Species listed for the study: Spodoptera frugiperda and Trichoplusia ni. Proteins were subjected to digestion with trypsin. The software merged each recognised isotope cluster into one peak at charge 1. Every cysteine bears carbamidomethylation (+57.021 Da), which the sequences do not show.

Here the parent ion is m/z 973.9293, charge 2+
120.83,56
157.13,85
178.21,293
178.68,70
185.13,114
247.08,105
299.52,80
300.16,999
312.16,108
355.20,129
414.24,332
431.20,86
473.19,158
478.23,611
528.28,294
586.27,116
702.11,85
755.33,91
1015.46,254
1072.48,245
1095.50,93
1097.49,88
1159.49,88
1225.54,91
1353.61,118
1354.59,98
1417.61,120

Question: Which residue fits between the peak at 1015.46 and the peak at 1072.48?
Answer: The residue matching the gap of 57.02 is glycine (G), residue mass 57.02.

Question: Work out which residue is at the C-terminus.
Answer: Lysine, i.e. K.

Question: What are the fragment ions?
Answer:
m/z 157.13: a2
m/z 185.13: b2
m/z 247.08: internal DM
m/z 300.16: b3
m/z 414.24: y4-CH4SO
m/z 431.20: b4
m/z 478.23: y4
m/z 528.28: y5-CH4SO
m/z 755.33: y6
m/z 1015.46: y8
m/z 1072.48: y9
m/z 1159.49: y10
m/z 1417.61: y12

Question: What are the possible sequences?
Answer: ALDMVEESGPYYNPM[Oxidation]SK
Certainty: 99%
Other contenders: none

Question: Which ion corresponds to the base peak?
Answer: m/z 300.16, ion b3, the first 3 residues (ALD), charge 1+.

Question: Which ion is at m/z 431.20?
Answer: The signal at m/z 431.20 corresponds to b4, namely the first 4 residues (ALDM), charge 1+.

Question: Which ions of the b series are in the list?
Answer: b2, b3 and b4.

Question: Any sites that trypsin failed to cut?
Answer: No, none.